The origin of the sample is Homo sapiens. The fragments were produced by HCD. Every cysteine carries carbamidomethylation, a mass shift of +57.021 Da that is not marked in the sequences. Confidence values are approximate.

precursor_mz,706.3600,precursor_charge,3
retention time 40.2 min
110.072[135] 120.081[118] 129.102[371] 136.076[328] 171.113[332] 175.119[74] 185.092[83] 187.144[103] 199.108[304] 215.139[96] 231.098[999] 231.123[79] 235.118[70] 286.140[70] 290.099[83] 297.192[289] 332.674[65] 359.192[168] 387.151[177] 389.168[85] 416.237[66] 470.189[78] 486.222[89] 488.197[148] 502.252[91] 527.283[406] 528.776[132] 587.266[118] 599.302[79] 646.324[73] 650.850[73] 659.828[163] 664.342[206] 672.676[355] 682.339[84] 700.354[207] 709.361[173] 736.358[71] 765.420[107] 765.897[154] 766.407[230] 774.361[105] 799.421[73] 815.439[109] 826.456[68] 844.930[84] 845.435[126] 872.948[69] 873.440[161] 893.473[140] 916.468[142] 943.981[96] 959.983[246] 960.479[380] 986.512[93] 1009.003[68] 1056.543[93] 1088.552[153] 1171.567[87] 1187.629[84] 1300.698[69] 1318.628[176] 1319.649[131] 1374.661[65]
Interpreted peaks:
m/z 231.098: y2
m/z 359.192: y3
m/z 527.283: y5
m/z 664.342: y6
m/z 332.674: y6++
m/z 893.473: y8
m/z 1056.543: y9
m/z 528.776: y9++
m/z 1171.567: y10
m/z 1318.628: y11
m/z 659.828: y11++
m/z 709.361: y12++
m/z 765.897: y13++
m/z 815.439: y14++
m/z 872.948: y15++
m/z 916.468: y16++
m/z 959.983: y17++
m/z 672.676: y18+++
m/z 199.108: b2
m/z 286.140: b3
m/z 488.197: b5
m/z 587.266: b6
m/z 700.354: b7
m/z 799.421: b8
m/z 943.981: b17++
m/z 646.324: y6-H2O
m/z 470.189: b5-H2O
m/z 682.339: b7-H2O
m/z 171.113: a2
m/z 185.092: internal PS
m/z 235.118: internal HP
m/z 290.099: internal SSD
m/z 297.192: internal PAK
m/z 387.151: internal PSSD
m/z 389.168: internal SSDV
m/z 486.222: internal PSSDV
m/z 599.302: internal PSSDVL
m/z 110.072: imm. H
m/z 120.081: imm. F
m/z 136.076: imm. Y
m/z 960.479: y17++ iso1
Leading candidate: TPSSDVLVFDYTKHPAKPD [high, 99%]
Modified residues: none
Calculated mass: 2116.0477 Da
Precursor mass error: +4.9 ppm
Intensity explained: 74%
Backbone bonds with an ion: 15 of 18
Protein match: Histone-binding protein RBBP7 (RBBP7, Q16576)
Protein positions: 143-161
Residues the ladder does not order: T12-K13, P15-A16, P18-D19